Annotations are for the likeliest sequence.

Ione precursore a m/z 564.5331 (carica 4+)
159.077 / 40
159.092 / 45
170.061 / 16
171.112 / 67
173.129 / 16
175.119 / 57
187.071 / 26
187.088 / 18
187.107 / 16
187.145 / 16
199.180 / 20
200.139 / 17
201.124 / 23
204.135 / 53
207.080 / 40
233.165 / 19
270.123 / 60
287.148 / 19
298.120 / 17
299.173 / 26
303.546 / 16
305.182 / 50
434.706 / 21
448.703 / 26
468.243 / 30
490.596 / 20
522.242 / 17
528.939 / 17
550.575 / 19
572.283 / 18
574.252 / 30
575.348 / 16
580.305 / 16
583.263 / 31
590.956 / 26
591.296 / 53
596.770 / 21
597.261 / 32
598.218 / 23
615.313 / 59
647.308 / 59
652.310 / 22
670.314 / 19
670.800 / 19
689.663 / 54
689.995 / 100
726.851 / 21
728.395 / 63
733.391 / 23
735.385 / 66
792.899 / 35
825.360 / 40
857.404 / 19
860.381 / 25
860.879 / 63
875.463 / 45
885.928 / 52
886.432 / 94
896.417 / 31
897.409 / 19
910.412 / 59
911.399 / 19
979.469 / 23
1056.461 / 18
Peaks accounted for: {"y2": 204.135, "y3": 305.182, "y4": 468.243, "y5": 615.313, "y6": 728.395, "y7": 875.463, "y9++": 580.305, "y12++": 735.385, "y12+++": 490.596, "y13++": 792.899, "y13+++": 528.939, "y15++": 885.928, "y15+++": 590.956, "b2": 171.112, "b3": 299.173, "y2-NH3": 187.107, "b8-H2O": 825.360, "imm W": 159.092, "y15+++ M+1": 591.296, "y15++ M+1": 886.432}
First choice: AVQWGEDGRPFHFLFYTGK (firm)
Modified residues: none
Molecular formula: C108H147N27O27
Backbone bonds with an ion: 12 of 18
From protein: Small ribosomal subunit protein uS9m (MRPS9, Q58DQ5)
Residues: 137-155
Protein's organism: Bos taurus
Observed mass: 2254.103 Da

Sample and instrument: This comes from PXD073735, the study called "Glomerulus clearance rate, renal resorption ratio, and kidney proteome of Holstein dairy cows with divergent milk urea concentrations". The sample was sourced from Bos taurus. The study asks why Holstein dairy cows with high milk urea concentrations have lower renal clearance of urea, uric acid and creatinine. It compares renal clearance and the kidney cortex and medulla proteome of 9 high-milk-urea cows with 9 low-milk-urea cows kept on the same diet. Sample details: strain: German Holstein; material: kidney cortex and medulla; medium: total mixed ration, 15% crude protein. The protease used was trypsin. Spectra were acquired on Q Exactive HF.